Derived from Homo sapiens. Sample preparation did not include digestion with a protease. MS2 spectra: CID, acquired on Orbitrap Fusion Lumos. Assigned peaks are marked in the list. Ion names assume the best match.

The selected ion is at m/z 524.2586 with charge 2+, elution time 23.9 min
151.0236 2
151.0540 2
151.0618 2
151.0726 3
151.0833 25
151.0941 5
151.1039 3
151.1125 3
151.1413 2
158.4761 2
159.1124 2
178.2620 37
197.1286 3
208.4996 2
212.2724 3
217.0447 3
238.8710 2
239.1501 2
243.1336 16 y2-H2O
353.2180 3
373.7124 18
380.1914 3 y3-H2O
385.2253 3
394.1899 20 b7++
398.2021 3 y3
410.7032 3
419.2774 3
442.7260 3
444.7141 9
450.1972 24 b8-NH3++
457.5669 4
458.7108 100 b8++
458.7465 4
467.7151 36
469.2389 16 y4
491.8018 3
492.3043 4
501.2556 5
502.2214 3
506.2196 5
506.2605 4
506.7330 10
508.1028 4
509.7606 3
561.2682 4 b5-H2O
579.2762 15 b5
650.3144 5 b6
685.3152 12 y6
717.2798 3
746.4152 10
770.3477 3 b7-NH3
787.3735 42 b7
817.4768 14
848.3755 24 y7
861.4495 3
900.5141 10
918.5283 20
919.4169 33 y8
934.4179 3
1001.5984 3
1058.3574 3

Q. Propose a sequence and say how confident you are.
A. KAYSEAHEI (confidence 99%)